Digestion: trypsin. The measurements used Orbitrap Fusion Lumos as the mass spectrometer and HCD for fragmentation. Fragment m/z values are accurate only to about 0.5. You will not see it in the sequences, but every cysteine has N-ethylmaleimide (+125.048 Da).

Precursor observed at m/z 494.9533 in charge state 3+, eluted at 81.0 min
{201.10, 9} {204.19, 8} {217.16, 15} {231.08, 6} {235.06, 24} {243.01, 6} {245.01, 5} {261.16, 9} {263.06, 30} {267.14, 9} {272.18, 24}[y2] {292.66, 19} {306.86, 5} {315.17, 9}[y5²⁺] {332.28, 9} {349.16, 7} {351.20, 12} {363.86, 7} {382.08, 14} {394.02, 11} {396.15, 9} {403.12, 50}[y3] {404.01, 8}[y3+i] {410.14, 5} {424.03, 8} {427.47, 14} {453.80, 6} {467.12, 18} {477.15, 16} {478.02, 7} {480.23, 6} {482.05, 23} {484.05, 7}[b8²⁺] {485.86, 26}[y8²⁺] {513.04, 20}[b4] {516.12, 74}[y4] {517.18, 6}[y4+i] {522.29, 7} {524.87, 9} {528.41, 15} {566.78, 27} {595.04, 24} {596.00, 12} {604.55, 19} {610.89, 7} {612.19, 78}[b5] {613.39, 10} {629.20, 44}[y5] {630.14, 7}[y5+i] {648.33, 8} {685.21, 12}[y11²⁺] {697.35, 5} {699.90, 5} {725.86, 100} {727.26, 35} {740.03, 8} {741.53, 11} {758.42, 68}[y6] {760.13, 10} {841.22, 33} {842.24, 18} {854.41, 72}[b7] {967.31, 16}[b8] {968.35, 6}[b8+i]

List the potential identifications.
IRQDVIEILMPR
Confidence: 99%

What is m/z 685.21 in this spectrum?
That's y11²⁺ at m/z 685.21, in other words the last 11 residues (RQDVIEILMPR), charge 2+.

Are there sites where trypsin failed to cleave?
Total missed: 1 (after R2).